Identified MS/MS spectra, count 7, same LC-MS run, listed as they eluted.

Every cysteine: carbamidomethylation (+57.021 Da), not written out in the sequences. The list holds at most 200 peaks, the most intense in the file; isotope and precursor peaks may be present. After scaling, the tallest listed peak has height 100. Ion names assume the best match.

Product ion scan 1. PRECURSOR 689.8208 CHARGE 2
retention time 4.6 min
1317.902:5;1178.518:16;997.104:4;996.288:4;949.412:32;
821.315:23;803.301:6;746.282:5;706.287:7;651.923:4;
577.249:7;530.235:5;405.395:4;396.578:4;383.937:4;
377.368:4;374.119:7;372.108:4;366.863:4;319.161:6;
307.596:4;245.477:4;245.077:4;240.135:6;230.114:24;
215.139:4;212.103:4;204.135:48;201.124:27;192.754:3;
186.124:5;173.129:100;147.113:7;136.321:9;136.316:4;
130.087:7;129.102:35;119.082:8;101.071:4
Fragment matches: a2 at 173.129; y2 at 204.135; y1-H2O at 129.102; y8 at 949.412; b2 at 201.124; int TQ at 230.114; y7 at 821.315; y10 at 1178.518; y1-NH3 at 130.087; y6 at 706.287; int DEE at 374.119; y5 at 577.249; y1 at 147.113; y3 at 319.161; y7-H2O at 803.301; y2-H2O at 186.124; y9-H2O++ at 530.235; int TQ-H2O at 212.103; int IT at 215.139; int DE at 245.077; Q immonium at 101.071
Peptide call: SITQKDEEEDGK [0.99]

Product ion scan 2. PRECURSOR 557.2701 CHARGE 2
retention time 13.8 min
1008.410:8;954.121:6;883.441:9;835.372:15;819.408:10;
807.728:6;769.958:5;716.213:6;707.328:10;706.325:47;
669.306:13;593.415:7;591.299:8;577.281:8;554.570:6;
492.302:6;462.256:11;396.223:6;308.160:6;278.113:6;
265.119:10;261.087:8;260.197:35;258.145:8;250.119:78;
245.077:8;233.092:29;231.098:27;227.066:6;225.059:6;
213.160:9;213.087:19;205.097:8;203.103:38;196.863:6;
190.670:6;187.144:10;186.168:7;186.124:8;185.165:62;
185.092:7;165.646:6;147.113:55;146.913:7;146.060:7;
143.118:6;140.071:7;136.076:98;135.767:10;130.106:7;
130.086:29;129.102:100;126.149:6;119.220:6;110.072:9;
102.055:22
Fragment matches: y1-H2O at 129.102; Y immonium at 136.076; y1 at 147.113; a2 at 203.103; y1-NH3 at 130.086; b2 at 231.098; E immonium at 102.055; b2-H2O at 213.087; y5 at 669.306; y7 at 883.441; y2-H2O at 258.145; y1-H2O M+1 at 130.106
Peptide call: TETITYEEK [0.90]
Probable second peptide in the scan: NYEDEDSLK [z=2] - y2 at 260.197; b2 at 278.113; y4 at 462.256; y5 at 591.299; y6 at 706.325; y7 at 835.372

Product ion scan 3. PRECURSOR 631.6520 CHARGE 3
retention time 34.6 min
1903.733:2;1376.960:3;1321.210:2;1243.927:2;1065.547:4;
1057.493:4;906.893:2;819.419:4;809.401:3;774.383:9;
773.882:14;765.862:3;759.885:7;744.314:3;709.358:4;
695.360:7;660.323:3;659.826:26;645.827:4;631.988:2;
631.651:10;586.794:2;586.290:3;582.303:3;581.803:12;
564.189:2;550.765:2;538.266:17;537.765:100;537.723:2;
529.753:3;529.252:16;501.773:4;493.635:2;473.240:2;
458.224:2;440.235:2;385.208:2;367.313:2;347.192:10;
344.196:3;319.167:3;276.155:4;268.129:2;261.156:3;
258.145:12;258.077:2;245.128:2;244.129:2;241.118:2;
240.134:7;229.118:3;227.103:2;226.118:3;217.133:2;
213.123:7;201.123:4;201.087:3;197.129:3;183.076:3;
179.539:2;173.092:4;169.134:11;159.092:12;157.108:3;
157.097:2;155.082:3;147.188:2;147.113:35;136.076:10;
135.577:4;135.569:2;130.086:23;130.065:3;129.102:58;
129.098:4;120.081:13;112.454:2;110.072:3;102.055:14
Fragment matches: b9++ at 537.765; y1-H2O at 129.102; y1 at 147.113; b11++ at 659.826; y1-NH3 at 130.086; b9++ M+1 at 538.266; b9-NH3++ at 529.252; E immonium at 102.055; b13++ at 773.882; F immonium at 120.081; y2-H2O at 258.145; p+++ at 631.651; y3 at 347.192; b13++ M+1 at 774.383; int EA-CO at 173.092; b12++ at 709.358; int VE-CO at 201.123; y2 at 276.155; y7 at 819.419; b9-NH3 at 1057.493; int VE at 229.118; b5-NH3++ at 319.167; b9-NH3++ M+1 at 529.753; b14++ at 809.401; int EA at 201.087; int EA-H2O at 183.076; b10++ at 586.290; H immonium at 110.072; int PFV at 344.196; b11++ M+1 at 660.323; int PF at 245.128; b10++ M+1 at 586.794; p+++ M+1 at 631.988; int PF-CO at 217.133; int PFVE at 473.240; y4-H2O at 458.224; b4-NH3++ at 241.118
Peptide call: RFHGRAFSDPFVEAEK [0.90]

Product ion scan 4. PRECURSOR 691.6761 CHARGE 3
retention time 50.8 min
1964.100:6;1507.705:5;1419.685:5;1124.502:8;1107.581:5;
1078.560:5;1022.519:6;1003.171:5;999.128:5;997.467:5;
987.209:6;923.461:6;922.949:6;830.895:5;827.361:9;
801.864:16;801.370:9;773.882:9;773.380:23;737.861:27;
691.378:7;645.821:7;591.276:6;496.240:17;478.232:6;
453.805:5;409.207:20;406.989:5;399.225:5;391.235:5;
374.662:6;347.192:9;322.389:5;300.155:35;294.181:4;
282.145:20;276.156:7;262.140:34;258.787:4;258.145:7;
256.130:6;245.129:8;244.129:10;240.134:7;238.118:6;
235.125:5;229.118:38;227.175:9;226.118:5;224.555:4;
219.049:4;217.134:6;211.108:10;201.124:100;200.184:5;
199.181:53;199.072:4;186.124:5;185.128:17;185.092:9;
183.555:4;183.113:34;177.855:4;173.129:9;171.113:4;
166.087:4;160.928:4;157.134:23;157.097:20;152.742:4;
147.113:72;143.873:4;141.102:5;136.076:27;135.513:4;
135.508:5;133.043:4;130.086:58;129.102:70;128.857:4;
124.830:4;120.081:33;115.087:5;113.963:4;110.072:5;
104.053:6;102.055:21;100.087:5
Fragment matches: a2 at 201.124; y1 at 147.113; y1-H2O at 129.102; y1-NH3 at 130.086; b2 at 229.118; b3 at 300.155; y2 at 262.140; F immonium at 120.081; y13++ at 737.861; y14++ at 773.380; int AL-CO at 157.134; a1 at 102.055; y3 at 409.207; b3-H2O at 282.145; int PS-CO at 157.097; int AL at 185.128; y4 at 496.240; b2-H2O at 211.108; y2-H2O at 244.129; int PS at 185.092; y14++ M+1 at 773.882; y11++ at 645.821; int APS-H2O at 238.118; y4-H2O at 478.232; y17++ at 922.949; int APS at 256.130; y9 at 1078.560; y15++ at 830.895; int VALD at 399.225; int VA at 171.113
Peptide call: EVALDAPSPDRTPEVSFDK [0.99]

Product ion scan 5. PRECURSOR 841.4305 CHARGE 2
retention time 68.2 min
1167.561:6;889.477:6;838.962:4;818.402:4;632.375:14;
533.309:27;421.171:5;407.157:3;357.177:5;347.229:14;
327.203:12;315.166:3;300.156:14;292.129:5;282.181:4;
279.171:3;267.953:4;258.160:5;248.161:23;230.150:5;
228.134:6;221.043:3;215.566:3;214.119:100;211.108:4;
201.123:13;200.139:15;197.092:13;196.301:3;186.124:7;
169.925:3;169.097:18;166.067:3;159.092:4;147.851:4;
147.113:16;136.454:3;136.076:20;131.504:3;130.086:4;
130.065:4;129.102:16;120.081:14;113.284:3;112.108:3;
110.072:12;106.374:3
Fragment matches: b2 at 214.119; y4 at 533.309; y2 at 248.161; Y immonium at 136.076; y1-H2O at 129.102; y1 at 147.113; int NL-CO at 200.139; y3 at 347.229; y5 at 632.375; int LS at 201.123; b2-NH3 at 197.092; b3 at 327.203; a2 at 186.124; int NL at 228.134; y9 at 1167.561; y7 at 889.477; int YQE at 421.171; int QEV at 357.177; int YQ at 292.129; y2-H2O at 230.150; y1-NH3 at 130.086; W immonium at 159.092; int NLS at 315.166; int DYQ at 407.157
Peptide call: VNLSTDYQEVWVTK [0.90]

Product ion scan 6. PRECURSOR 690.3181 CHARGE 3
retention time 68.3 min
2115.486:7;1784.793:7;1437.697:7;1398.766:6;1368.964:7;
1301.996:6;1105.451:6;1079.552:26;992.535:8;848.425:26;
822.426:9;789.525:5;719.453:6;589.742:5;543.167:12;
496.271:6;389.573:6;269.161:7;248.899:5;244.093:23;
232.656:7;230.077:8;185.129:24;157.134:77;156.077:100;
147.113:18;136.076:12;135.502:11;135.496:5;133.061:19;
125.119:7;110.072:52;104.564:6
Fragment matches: y1 at 156.077; a2 at 157.134; H immonium at 110.072; b2 at 185.129; int DQ at 244.093; Y immonium at 136.076; y6 at 822.426; int DN at 230.077; y8 at 992.535; y2 at 269.161
Peptide call: ALDQSDNDMSAVYRAYIH [0.90]

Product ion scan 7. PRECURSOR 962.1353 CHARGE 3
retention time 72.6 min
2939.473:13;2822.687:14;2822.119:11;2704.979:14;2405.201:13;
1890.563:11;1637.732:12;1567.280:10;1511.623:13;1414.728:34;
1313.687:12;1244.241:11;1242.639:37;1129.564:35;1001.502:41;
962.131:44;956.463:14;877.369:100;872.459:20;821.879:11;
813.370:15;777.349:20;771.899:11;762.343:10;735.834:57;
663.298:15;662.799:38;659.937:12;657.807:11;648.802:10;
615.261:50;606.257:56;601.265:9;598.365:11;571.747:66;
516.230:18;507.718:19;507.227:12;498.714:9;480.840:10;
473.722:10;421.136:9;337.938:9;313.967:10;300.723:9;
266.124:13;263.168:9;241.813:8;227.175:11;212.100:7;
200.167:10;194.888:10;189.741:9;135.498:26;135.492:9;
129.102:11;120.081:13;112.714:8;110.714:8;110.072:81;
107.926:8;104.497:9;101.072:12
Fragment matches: b7 at 877.369; H immonium at 110.072; b9++ at 571.747; b12++ at 735.834; b10-H2O++ at 606.257; b10++ at 615.261; p+++ at 962.131; y8 at 1001.502; b11-H2O++ at 662.799; y10 at 1242.639; y9 at 1129.564; y12 at 1414.728; y7 at 872.459; b13-H2O++ at 777.349; b8++ at 507.718; b11-H2O++ M+1 at 663.298; b14-NH3++ at 813.370; p-NH3+++ at 956.463; int HQ at 266.124; F immonium at 120.081; y11 at 1313.687; Q immonium at 101.072; y13++ at 771.899; y1-H2O at 129.102; b14++ at 821.879; b6 at 762.343; b8-H2O++ at 498.714
Peptide call: ERESPYDHQSLQTALQEAFTSRYK [0.99]

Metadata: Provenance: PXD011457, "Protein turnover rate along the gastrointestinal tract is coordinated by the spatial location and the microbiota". Source species: Mus musculus. Conditions of this sample: fraction: SAX fraction pH 3. The digesting enzyme was trypsin. Acquired with HCD fragmentation.